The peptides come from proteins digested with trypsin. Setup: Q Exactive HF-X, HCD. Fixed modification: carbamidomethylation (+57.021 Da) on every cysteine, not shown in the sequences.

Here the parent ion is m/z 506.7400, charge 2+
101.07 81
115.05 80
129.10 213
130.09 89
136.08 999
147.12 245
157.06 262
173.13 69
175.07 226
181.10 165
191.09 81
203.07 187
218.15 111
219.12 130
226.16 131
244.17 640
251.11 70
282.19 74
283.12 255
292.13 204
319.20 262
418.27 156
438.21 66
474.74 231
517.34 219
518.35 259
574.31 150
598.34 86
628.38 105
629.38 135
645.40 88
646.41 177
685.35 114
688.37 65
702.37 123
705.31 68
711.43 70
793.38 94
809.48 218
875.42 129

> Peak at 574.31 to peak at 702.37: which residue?
Observed difference: 128.06. Matching residue: glutamine (Q). Residue mass: 128.06.

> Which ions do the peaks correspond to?
147.12 = y1 +K; 244.17 = y2 +P; 574.31 = y5 +CGL; 702.37 = y6 +Q; 130.09 = y1-NH3; 685.35 = y6-NH3; 283.12 = a2; 136.08 = Imm-Y

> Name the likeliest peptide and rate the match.
M[Oxidation]YQCGLPK, 99%

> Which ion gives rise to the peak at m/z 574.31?
You are looking at y5 at m/z 574.31, which corresponds to the last 5 residues (CGLPK), charge 1+.